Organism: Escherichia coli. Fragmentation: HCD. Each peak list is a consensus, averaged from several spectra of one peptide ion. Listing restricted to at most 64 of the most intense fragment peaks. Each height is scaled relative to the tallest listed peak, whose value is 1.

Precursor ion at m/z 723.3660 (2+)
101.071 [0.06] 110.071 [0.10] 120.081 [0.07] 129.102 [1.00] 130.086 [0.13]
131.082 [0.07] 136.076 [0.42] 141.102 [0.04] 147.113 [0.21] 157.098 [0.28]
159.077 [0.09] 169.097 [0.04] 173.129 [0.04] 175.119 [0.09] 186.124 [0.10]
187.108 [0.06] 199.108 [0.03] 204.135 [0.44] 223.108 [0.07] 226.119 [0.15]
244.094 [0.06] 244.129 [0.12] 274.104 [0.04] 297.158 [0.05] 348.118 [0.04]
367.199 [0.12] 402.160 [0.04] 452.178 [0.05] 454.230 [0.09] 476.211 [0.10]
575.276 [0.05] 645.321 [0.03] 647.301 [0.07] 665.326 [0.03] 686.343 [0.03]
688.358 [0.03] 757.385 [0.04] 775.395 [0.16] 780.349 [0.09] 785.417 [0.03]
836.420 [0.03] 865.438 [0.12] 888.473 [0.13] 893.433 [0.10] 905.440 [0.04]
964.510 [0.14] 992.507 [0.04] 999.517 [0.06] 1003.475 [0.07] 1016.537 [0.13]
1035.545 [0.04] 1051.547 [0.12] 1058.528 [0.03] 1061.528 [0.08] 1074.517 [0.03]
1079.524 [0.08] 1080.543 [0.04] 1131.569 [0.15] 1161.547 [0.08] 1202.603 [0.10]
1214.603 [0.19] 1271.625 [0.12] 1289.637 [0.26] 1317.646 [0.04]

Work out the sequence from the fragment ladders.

The precursor, m/z 723.3660 with charge state 2+, has neutral mass 1444.717 Da.

In the y series, reading runs from the C-terminus and begins at water plus a proton (19.018):
y1 169.097: +150.079 = K with the terminal +21.98
y2 226.119: +57.022 = G
y4 476.211: +250.092 = a gap that fits C + F, or S + Y (order open)
y5 575.276: +99.065 = V
y6 688.358: +113.082 = L/I
y7 775.395: +87.037 = S
y8 888.473: +113.078 = L/I
y9 1016.537: +128.064 = Q
y10 1131.569: +115.032 = D
y11 1202.603: +71.034 = A
y12 1289.637: +87.034 = S
Going from the last y ion to the whole peptide (MH+): 156.09 = a gap that fits R, or G + V (order open)

b series read N-terminus first; origin at a proton (1.007):
b 157.098: +156.091 = a gap that fits R, or G + V (order open)
b 244.129: +87.031 = S

These singly charged ions give only part of the sequence: {156.091}SADQLSLV{250.092}GK-(na). L = Leu or Ile.

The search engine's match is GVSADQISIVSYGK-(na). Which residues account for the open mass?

GV weighs 156.090, for the gap of 156.091.
SY weighs 250.095, for the gap of 250.092.
Whole peptide: calculated 1444.717 Da, measured 1444.717.

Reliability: 99%
Annotation:
169.097  y1
226.119  y2
476.211  y4
575.276  y5
688.358  y6
775.395  y7
888.473  y8
1016.537  y9
1131.569  y10
1202.603  y11
1289.637  y12
645.321  y12^2
157.098  b2
244.129  b3
757.385  y7-18
999.517  y9-17
1271.625  y12-18
686.343  y13-17^2
297.158  b4-18
129.102  a2
131.082  SA-28 internal
159.077  SA internal
187.108  VS internal
244.094  DQ internal
274.104  SAD internal
402.160  SADQ internal
101.071  imm. Q
136.076  imm. Y